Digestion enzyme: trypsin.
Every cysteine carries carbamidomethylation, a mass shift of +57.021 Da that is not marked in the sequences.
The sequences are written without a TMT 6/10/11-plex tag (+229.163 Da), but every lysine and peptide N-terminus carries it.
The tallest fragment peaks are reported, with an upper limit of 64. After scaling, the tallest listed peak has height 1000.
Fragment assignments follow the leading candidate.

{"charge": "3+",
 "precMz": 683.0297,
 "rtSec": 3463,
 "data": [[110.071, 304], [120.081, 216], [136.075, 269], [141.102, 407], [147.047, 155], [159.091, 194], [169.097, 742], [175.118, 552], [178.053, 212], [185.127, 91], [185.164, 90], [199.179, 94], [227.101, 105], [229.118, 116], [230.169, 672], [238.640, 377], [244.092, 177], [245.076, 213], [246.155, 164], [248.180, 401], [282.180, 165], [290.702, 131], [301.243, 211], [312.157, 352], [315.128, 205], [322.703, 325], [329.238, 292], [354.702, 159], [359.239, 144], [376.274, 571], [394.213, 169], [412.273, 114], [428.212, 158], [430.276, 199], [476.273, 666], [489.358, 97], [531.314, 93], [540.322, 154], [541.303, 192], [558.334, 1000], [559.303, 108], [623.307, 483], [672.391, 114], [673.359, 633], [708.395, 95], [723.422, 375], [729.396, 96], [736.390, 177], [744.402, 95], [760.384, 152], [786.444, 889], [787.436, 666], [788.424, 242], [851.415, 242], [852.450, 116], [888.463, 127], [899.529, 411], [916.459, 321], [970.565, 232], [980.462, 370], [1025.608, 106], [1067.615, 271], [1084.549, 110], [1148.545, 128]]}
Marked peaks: 175.12 is y1 +R | 246.16 is y2 +A | 359.24 is y3 +I | 430.28 is y4 +A | 558.33 is y5 +Q | 673.36 is y6 +D | 786.44 is y7 +L | 899.53 is y8 +I | 970.57 is y9 +A | 1067.62 is y10 +P | 329.24 is b1 +V | 476.27 is b2 +M[Oxidation] | 623.31 is b3 +M[Oxidation] | 736.39 is b4 +I | 851.42 is b5 +D | 980.46 is b6 +E | 1148.55 is b8 +PA | 541.30 is y5-NH3 | 412.27 is b2-CH4SO | 672.39 is b4-CH4SO | 916.46 is b6-CH4SO | 1084.55 is b8-CH4SO | 301.24 is a1 | 708.40 is a4 | 141.10 is int. PA-CO | 169.10 is int. PA | 185.13 is int. AI | 227.10 is int. EP | 229.12 is int. ID | 244.09 is int. DQ | 245.08 is int. DE | 282.18 is int. PAI | 315.13 is int. DQA | 428.21 is int. LDQA | 230.17 is whole tag
Top hit: VM[Oxidation]M[Oxidation]IDEPAILDQAIAR
Chance of being right: 99%
Explained intensity: 63%
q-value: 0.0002
Order not shown by the fragments: none